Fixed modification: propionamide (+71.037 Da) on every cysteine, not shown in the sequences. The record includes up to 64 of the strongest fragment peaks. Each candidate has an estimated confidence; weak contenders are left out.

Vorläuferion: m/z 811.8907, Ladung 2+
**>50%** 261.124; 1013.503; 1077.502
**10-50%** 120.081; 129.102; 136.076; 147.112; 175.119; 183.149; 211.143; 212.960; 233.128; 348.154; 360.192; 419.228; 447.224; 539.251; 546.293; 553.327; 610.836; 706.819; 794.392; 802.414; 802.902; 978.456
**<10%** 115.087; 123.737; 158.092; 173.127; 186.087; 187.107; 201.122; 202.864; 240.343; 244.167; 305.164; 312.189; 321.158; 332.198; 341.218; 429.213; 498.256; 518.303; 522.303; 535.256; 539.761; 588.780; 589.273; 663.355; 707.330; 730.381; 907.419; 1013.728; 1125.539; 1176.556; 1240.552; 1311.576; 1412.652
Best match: PLTADFAEDKDVCK
Reliability: 0.99
Formula: C70H111N17O25S
Intensity explained: 24%
Bonds covered: 10 of 13
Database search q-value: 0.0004
From protein: Albumin (ALB, P02769)
Protein's organism: Bos taurus
Measured neutral mass: 1621.767 Da
Termini: one end was not made by the enzyme
Residues whose order the peaks leave open: P1-L2, E8-D9, D11-V12
Peak labels: {"120.081": "imm F", "129.102": "y1-H2O+", "147.112": "y1+", "183.149": "a2+", "211.143": "b2+", "312.189": "b3+", "321.158": "y2+", "348.154": "FAE internal", "498.256": "b5+", "535.256": "y4+", "663.355": "y5+", "706.819": "y12++", "907.419": "y7+", "978.456": "y8+", "1125.539": "y9+", "1240.552": "y10+", "1311.576": "y11+", "1412.652": "y12+"}

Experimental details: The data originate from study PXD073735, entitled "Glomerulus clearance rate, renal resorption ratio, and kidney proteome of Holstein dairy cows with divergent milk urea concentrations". Taxonomy: Bos taurus. Experimental condition: strain: German Holstein; material: kidney cortex and medulla; medium: total mixed ration, 15% crude protein. Digestion enzyme: trypsin. For these measurements the instrument was Q Exactive HF.